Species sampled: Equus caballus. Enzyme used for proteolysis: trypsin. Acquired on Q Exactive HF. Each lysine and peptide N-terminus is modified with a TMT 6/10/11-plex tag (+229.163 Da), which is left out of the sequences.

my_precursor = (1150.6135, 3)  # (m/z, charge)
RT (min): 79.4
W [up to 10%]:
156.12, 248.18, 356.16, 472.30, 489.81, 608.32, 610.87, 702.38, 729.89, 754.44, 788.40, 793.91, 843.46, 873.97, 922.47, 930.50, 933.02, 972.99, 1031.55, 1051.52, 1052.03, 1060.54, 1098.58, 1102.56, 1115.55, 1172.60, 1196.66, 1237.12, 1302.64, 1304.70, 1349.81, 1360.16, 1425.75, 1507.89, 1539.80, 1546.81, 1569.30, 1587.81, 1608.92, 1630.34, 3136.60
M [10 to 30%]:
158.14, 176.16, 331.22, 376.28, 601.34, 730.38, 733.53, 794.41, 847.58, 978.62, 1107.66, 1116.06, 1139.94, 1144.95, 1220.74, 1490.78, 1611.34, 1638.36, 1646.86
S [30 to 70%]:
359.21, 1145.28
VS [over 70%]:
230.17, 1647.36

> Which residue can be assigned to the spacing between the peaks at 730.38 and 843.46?
gap=113.08; residue=leucine or isoleucine (L/I); residue mass=113.08

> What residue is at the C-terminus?
Lysine, written K.

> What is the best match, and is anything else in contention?
ELEEISERLEEAGGATSAQIEMNKK (secure)

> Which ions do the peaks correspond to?
230.17 = cleaved tag, 359.21 = b1, 376.28 = y1, 1107.66 = y5, 730.38 = b4, 978.62 = y4, 1116.06 = b19^2 iso1, 794.41 = b11^2 iso1, 847.58 = y3, 733.53 = y2, 1220.74 = y6, 601.34 = b3, 331.22 = a1, 1144.95 = precursor-17^3, 472.30 = b2, 1115.55 = b19^2, 793.91 = b11^2, 843.46 = b5, 1052.03 = b18^2 iso1, 930.50 = b6, 489.81 = y4^2, 702.38 = a4, 608.32 = b8^2, 610.87 = y6^2, 1051.52 = b18^2

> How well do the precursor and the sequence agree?
Since the calculated m/z is 1150.6182, the error works out to -4.1 ppm.

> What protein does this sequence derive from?
Myosin-2 (MYH2, Q8MJV1), residues 1144 to 1168; it is shared, with other genes numbering 1.